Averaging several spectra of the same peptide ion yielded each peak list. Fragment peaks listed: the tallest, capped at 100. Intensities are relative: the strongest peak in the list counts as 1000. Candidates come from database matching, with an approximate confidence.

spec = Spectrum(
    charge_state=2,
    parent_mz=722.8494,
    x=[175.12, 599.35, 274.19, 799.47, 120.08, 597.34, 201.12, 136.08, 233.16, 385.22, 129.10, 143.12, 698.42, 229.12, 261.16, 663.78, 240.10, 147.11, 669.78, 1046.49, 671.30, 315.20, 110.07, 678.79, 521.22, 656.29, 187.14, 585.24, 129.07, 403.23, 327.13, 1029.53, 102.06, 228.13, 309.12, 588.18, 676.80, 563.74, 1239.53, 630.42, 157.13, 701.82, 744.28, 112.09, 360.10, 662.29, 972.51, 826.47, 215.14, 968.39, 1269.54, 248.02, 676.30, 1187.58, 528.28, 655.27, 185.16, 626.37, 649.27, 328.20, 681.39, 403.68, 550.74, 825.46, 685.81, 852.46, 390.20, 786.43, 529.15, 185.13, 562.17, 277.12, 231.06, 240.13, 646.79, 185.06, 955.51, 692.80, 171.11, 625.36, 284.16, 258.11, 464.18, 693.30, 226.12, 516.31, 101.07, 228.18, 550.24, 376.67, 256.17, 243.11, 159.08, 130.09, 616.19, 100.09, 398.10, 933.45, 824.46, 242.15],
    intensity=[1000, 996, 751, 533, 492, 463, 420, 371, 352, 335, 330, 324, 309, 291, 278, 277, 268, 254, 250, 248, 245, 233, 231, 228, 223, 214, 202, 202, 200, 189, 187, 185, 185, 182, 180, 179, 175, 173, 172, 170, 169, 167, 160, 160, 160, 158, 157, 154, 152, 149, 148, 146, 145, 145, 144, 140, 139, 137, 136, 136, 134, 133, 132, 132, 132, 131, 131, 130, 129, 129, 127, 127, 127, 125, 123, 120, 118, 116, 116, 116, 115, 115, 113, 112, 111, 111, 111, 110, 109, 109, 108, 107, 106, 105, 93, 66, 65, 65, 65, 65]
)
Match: EQSADDPSVDLIR (very likely, 90%)
Modifications: none | Formula: C59H97N17O25 | Share of listed intensity explained: 15% | Bond coverage: 5 of 12 | Order not fixed by the main ion series: E1-Q2, S3-A4, P7-V9, D10-I12
Fragment annotation: 101.07 is imm Q, 102.06 is a_1, 112.09 is imm R-NH3, 175.12 is y_1, 240.10 is b_2-H2O, 258.11 is b_2, 327.13 is b_3-H2O, 516.31 is y_4, 799.47 is y_7, 1029.53 is y_9, 1187.58 is y_11

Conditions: Source species: Escherichia coli. The peptide ions were fragmented by HCD.